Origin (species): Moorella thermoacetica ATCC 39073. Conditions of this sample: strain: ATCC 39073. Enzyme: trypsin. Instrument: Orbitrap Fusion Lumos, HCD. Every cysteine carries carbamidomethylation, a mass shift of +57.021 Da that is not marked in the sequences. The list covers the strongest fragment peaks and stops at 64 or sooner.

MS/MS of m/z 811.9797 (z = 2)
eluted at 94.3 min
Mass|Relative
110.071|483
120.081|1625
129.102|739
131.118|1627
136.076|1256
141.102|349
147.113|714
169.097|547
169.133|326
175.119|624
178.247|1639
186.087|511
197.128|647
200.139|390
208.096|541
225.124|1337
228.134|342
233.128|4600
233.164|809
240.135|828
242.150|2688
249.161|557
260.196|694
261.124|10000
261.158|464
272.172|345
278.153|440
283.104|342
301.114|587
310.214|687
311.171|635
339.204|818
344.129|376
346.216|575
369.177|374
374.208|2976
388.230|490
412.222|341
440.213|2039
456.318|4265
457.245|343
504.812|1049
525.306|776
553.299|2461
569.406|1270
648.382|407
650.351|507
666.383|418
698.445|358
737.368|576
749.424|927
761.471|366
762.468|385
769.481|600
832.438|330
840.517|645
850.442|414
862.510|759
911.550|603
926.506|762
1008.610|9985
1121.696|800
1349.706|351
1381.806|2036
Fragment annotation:
147.113 y1 +K
260.196 y2 +L
456.318 y4 +PV
569.406 y5 +L
698.445 y6 +E
769.481 y7 +A
840.517 y8 +A
911.550 y9 +A
1008.610 y10 +P
504.812 y10++
1121.696 y11 +I
1381.806 y13 +PY
242.150 b2 +LQ
339.204 b3 +P
129.102 y1-H2O
225.124 b2-NH3
240.135 int PAA
310.214 int LPV
311.171 int PAAA
374.208 int PYI
440.213 int PAAAE
553.299 int PAAAEL
136.076 Y immonium
Possible sequences:
1) LQPYIPAAAELPVLK - 99%
PTMs: none | Chemical formula: C78H127N17O20 | Theoretical neutral mass: 1621.9443 Da | Mass error: +0.3 ppm | Backbone bonds with an ion: 12 of 14 | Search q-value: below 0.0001 | Order not shown by the fragments: L1-Q2, P12-V13